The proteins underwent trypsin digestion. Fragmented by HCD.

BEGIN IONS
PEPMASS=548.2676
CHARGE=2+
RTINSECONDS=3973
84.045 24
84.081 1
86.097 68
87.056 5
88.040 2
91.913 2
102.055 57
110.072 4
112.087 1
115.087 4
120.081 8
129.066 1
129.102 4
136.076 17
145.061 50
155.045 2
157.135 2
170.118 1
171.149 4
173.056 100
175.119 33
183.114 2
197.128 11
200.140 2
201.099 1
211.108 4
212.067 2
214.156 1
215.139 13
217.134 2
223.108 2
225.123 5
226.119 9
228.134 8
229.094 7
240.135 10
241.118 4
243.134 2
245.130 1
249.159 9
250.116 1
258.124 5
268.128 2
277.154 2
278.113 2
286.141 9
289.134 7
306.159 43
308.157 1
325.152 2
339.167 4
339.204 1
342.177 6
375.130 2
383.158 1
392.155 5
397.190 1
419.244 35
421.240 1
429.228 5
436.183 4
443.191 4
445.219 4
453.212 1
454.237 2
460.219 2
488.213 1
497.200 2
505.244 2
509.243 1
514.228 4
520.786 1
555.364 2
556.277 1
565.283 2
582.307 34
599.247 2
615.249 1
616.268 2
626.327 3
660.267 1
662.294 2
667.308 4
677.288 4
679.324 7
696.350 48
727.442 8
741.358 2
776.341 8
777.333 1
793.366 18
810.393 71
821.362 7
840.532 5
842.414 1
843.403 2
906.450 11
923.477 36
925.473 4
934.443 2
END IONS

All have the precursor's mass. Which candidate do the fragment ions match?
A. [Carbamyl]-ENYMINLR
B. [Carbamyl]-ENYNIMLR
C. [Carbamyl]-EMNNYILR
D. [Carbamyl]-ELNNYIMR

D fits best. The matched b and y ions number 3 for A, 5 for B, 3 for C and 11 for D.

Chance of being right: 99%
Interpreted peaks:
b1: 173.056
y6: 810.393
Imm-L/I: 86.097
Imm-E: 102.055
a1: 145.061
y5: 696.350
y2: 306.159
y7: 923.477
y3: 419.244
y4: 582.307
y1: 175.119
Imm-E-H2O: 84.045
y6-NH3: 793.366
Imm-Y: 136.076
y7-NH3: 906.450
internal-YI-CO: 249.159
b2: 286.141
internal-LN: 228.134
y5-NH3: 679.324
internal-NN: 229.094
y2-NH3: 289.134
internal-LNN: 342.177
Imm-N: 87.056
internal-NNY: 392.155
b4: 514.228
b5: 677.288
b4-NH3: 497.200
internal-NY: 278.113
internal-LN-CO: 200.140
internal-LNNY: 505.244
y4-NH3: 565.283
b2-H2O: 268.128
internal-YI: 277.154
Imm-R-NH3: 112.087
internal-NY-CO: 250.116
b5-NH3: 660.267
internal-IM: 245.130
y6-NH3++: 397.190
internal-NN-CO: 201.099
b3-NH3: 383.158